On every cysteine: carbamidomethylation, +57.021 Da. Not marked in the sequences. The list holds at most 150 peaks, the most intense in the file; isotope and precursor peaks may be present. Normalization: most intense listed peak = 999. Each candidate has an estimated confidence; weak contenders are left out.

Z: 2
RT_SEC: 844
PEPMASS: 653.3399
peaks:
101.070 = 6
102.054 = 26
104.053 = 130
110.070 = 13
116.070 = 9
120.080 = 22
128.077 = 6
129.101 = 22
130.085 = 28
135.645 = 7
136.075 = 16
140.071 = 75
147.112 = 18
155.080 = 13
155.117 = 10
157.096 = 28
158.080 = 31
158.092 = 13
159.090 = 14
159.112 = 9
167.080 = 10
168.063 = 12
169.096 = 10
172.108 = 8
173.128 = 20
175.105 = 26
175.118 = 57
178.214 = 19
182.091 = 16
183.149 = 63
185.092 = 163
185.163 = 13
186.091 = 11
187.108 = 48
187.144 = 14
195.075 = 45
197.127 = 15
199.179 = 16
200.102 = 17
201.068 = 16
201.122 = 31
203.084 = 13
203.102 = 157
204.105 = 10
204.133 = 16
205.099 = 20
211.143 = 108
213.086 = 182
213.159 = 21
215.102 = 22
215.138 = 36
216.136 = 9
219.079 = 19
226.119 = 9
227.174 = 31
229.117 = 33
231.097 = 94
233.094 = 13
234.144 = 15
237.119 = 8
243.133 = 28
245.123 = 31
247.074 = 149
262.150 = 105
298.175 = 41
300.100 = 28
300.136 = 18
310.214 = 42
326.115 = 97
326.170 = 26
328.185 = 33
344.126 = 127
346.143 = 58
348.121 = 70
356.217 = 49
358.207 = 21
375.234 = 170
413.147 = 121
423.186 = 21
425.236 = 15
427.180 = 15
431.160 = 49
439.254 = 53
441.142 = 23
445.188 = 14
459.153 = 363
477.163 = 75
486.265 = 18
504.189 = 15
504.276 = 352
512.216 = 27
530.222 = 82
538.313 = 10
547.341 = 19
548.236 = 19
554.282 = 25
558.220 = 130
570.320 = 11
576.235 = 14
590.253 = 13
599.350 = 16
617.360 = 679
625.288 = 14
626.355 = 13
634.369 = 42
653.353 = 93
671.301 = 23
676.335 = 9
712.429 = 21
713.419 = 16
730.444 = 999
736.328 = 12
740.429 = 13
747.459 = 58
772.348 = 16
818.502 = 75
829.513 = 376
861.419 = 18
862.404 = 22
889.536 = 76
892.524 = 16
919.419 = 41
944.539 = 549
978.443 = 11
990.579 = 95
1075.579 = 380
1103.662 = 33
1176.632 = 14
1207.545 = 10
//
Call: ETMDVLLEISR
Conf.: 99%
Could also be: -
Modified residues: none | Chemical formula: C55H96N14O20S | Matched intensity: 71% | Backbone bonds with an ion: 10 of 10 | Neutral mass: 1304.665 Da
Fragment ions:
y1 +R	175.118
y2 +S	262.150
y3 +I	375.234
y4 +E	504.276
y5 +L	617.360
y6 +L	730.444
y7 +V	829.513
y8 +D	944.539
y9 +M	1075.579
y10 +T	1176.632
b2 +ET	231.097
b4 +MD	477.163
b5 +V	576.235
y1-NH3	158.092
y2-NH3	245.123
y3-NH3	358.207
y4-H2O	486.265
y5-H2O	599.350
y6-H2O	712.429
y6-NH3	713.419
b2-H2O	213.086
b3-H2O	344.126
b4-H2O	459.153
b5-H2O	558.220
b6-H2O	671.301
a1	102.054
a2	203.102
a5	548.236
internal IS-CO	173.128
internal VL-CO	185.163
internal DV-CO	187.108
internal LL-CO	199.179
internal IS	201.122
internal TM-CO	205.099
internal VL	213.159
internal DV	215.102
internal LE-CO	215.138
internal MD-CO	219.079
internal LL	227.174
internal TM	233.094
internal LE	243.133
internal MD	247.074
internal DVL	328.185
internal MDV	346.143
internal TMD	348.121
internal LLE	356.217
M immonium	104.053
a2 iso1	204.105

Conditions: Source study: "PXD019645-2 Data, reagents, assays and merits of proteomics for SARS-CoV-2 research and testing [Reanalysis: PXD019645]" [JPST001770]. The peptides come from proteins digested with trypsin. Measurements were performed with Orbitrap Fusion Lumos as the instrument.